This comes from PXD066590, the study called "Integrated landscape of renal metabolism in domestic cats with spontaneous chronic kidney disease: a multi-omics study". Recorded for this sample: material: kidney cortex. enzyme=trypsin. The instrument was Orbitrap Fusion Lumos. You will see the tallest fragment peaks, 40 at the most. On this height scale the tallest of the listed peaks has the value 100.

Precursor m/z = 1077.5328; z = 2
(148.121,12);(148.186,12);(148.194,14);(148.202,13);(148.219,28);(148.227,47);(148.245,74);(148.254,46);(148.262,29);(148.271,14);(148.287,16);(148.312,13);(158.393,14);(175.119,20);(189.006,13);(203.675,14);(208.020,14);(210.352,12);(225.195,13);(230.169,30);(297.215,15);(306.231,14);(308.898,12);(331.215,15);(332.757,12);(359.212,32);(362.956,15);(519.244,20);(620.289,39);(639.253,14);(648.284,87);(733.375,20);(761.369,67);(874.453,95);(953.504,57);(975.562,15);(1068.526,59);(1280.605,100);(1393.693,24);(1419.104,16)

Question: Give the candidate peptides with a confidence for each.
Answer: (tmt)-EC(cam)EILPDDTVSTLYNR
Probability correct: 99%

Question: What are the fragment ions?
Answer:
175.119	y1
230.169	whole tag
331.215	a1
359.212	b1
519.244	b2
620.289	a3
648.284	b3
733.375	a4
761.369	b4
874.453	b5
953.504	y8
1068.526	y9
1280.605	y11
1393.693	y12

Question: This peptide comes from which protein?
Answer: 10-formyltetrahydrofolate dehydrogenase (ALDH1L1, A0ABI7XFW3), residues 151 to 166.